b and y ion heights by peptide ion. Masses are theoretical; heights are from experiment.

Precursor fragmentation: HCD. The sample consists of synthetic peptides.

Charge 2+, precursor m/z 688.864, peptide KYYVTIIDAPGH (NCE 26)
[156.077,47%] "y1"
[213.098,13%] "y2"
[292.166,25%] "b2"
[310.151,100%] "y3"
[381.188,56%] "y4"
[455.229,17%] "b3"
[496.215,32%] "y5"
[554.297,35%] "b4"
[609.299,43%] "y6"
[655.345,9%] "b5"
[722.383,27%] "y7"
[768.429,32%] "b6"
[823.431,50%] "y8"
[881.513,18%] "b7"
[922.499,28%] "y9"
[996.540,27%] "b8"
[1067.577,38%] "b9"
[1085.563,57%] "y10"
[1221.651,13%] "b11"
[1248.626,25%] "y11"

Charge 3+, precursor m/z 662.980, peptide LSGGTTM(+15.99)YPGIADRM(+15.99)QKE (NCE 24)
[148.060,3%] "y1"
[201.123,41%] "b2"
[258.145,1%] "b3"
[276.155,2%] "y2"
[315.166,4%] "b4"
[354.179,4%] "y5²⁺"
[416.214,4%] "b5"
[447.211,2%] "y7²⁺"
[580.790,15%] "y10²⁺"
[662.322,29%] "y11²⁺"
[664.297,2%] "b7"
[707.350,2%] "y5"
[735.839,18%] "y12²⁺"
[786.363,33%] "y13²⁺"
[822.377,2%] "y6"
[827.360,2%] "b8"
[836.887,14%] "y14²⁺"
[856.393,3%] "b16²⁺"
[865.398,17%] "y15²⁺"
[893.415,3%] "y7"
[893.909,100%] "y16²⁺"
[920.440,3%] "b17²⁺"
[937.425,78%] "y17²⁺"
[981.435,2%] "b10"
[1160.573,5%] "y10"

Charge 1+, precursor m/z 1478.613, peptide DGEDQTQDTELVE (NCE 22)
[646.231,6%] "b6"
[774.290,18%] "b7"
[833.389,9%] "y7"
[889.317,24%] "b8"
[934.436,7%] "y8"
[990.365,24%] "b9"
[1062.495,3%] "y9"
[1119.407,52%] "b10"
[1232.491,79%] "b11"
[1331.560,100%] "b12"

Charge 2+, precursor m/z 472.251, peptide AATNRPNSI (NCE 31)
[132.102,16%] "y1"
[143.081,28%] "b2"
[219.134,16%] "y2"
[430.230,11%] "y4"
[514.273,12%] "b5"
[586.331,12%] "y5"
[700.374,43%] "y6"
[725.369,11%] "b7"
[801.421,100%] "y7"
[812.401,9%] "b8"
[872.458,16%] "y8"

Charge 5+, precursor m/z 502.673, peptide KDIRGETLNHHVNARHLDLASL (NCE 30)
[110.071,13%] "Imm-H"
[132.102,58%] "y1"
[219.134,48%] "y2"
[244.129,4%] "b2"
[434.562,8%] "b11³⁺"
[467.585,6%] "b12³⁺"
[514.280,2%] "b9²⁺"
[581.312,2%] "b15³⁺"
[582.810,16%] "b10²⁺"
[626.998,6%] "b16³⁺"
[651.339,8%] "b11²⁺"
[664.693,5%] "b17³⁺"
[700.873,2%] "b12²⁺"
[703.035,100%] "b18³⁺"
[740.730,63%] "b19³⁺"
[764.409,37%] "b20³⁺"
[1027.553,2%] "b9"

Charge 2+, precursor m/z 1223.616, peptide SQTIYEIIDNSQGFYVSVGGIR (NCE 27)
[175.119,13%] "y1"
[216.098,13%] "b2"
[317.146,26%] "b3"
[345.224,13%] "y3"
[402.246,70%] "y4"
[430.230,22%] "b4"
[501.314,17%] "y5"
[588.346,100%] "y6"
[593.293,9%] "b5"
[687.415,39%] "y7"
[722.336,30%] "b6"
[835.420,39%] "b7"
[850.478,39%] "y8"
[948.504,17%] "b8"
[997.547,13%] "y9"
[1054.568,43%] "y10"
[1182.627,30%] "y11"
[1264.606,9%] "b11"
[1269.659,35%] "y12"
[1383.702,43%] "y13"
[1498.729,96%] "y14"
[1611.812,70%] "y15"
[1724.897,26%] "y16"
[1853.939,17%] "y17"

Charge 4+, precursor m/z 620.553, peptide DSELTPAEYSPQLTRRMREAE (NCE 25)
[148.060,7%] "y1"
[203.066,8%] "b2"
[332.109,14%] "b3"
[445.193,6%] "b4"
[546.241,4%] "b5"
[589.293,2%] "y14³⁺"
[612.972,2%] "y15³⁺"
[645.323,100%] "y16³⁺"
[679.006,70%] "y17³⁺"
[711.357,1%] "b18³⁺"
[716.700,35%] "y18³⁺"
[754.371,4%] "b19³⁺"
[759.715,21%] "y19³⁺"
[818.915,2%] "y13²⁺"
[918.955,2%] "y15²⁺"
[967.481,6%] "y16²⁺"

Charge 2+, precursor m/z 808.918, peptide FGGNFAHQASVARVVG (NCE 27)
[205.097,4%] "b2"
[262.119,5%] "b3"
[376.162,23%] "b4"
[430.277,13%] "y4"
[501.314,31%] "y5"
[512.288,29%] "y10²⁺"
[523.230,15%] "b5"
[547.807,9%] "y11²⁺"
[594.267,15%] "b6"
[600.383,13%] "y6"
[621.341,10%] "y12²⁺"
[672.334,51%] "b13²⁺"
[678.363,14%] "y13²⁺"
[687.415,40%] "y7"
[706.873,25%] "y14²⁺"
[721.868,64%] "b14²⁺"
[731.326,48%] "b7"
[735.384,30%] "y15²⁺"
[758.452,86%] "y8"
[771.402,95%] "b15²⁺"
[859.385,32%] "b8"
[886.510,86%] "y9"
[930.422,22%] "b9"
[1017.454,8%] "b10"
[1023.569,100%] "y10"
[1094.607,56%] "y11"
[1116.522,9%] "b11"
[1187.559,7%] "b12"
[1241.675,12%] "y12"

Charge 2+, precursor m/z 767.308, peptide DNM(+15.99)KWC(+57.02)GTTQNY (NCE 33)
[182.081,100%] "y1"
[230.077,79%] "b2"
[296.124,97%] "y2"
[377.113,87%] "b3"
[424.183,46%] "y3"
[505.208,43%] "b4"
[555.721,10%] "b9²⁺"
[691.287,61%] "b5"
[851.317,38%] "b6"
[908.339,8%] "b7"
[1029.409,14%] "y8"
[1110.434,9%] "b9"
[1157.504,14%] "y9"

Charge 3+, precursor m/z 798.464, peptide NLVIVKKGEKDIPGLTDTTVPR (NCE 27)
[175.119,2%] "y1"
[228.134,43%] "b2"
[272.172,16%] "y2"
[327.203,53%] "b3"
[371.240,3%] "y3"
[440.287,17%] "b4"
[472.288,3%] "y4"
[528.788,99%] "y10²⁺"
[539.355,5%] "b5"
[555.356,7%] "b10²⁺"
[573.336,21%] "y5"
[585.330,7%] "y11²⁺"
[612.869,17%] "b11²⁺"
[669.411,71%] "b12²⁺"
[688.362,12%] "y6"
[706.891,3%] "y13²⁺"
[717.938,9%] "b13²⁺"
[746.448,5%] "b14²⁺"
[789.410,32%] "y7"
[795.545,4%] "b7"
[799.923,8%] "y15²⁺"
[802.990,12%] "b15²⁺"
[853.514,4%] "b16²⁺"
[863.970,14%] "y16²⁺"
[902.494,7%] "y8"
[911.028,5%] "b17²⁺"
[928.018,17%] "y17²⁺"
[959.516,20%] "y9"
[961.552,2%] "b18²⁺"
[977.552,21%] "y18²⁺"
[981.609,2%] "b9"
[1034.094,32%] "y19²⁺"
[1056.568,100%] "y10"
[1061.609,2%] "b20²⁺"
[1083.628,22%] "y20²⁺"
[1109.704,1%] "b10"
[1169.652,5%] "y11"
[1224.731,4%] "b11"
[1284.679,5%] "y12"
[1337.815,20%] "b12"
[1598.838,2%] "y15"

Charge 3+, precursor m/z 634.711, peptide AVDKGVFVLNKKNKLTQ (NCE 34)
[147.076,100%] "y1"
[171.113,56%] "b2"
[248.124,83%] "y2"
[286.140,17%] "b3"
[361.208,6%] "y3"
[366.224,4%] "y6²⁺"
[414.235,9%] "b4"
[430.272,12%] "y7²⁺"
[487.293,13%] "y8²⁺"
[489.303,14%] "y4"
[543.835,17%] "y9²⁺"
[570.325,30%] "b6"
[593.369,12%] "y10²⁺"
[603.346,24%] "y5"
[650.393,3%] "b12²⁺"
[666.904,22%] "y11²⁺"
[707.414,3%] "b13²⁺"
[716.438,11%] "y12²⁺"
[717.393,45%] "b7"
[731.441,48%] "y6"
[744.948,64%] "y13²⁺"
[771.462,8%] "b14²⁺"
[808.996,19%] "y14²⁺"
[816.461,28%] "b8"
[828.004,6%] "b15²⁺"
[859.536,18%] "y7"
[866.509,40%] "y15²⁺"
[878.528,5%] "b16²⁺"
[929.545,5%] "b9"
[973.579,27%] "y8"
[1086.663,22%] "y9"
[1185.731,7%] "y10"
[1332.800,8%] "y11"
[1488.890,3%] "y13"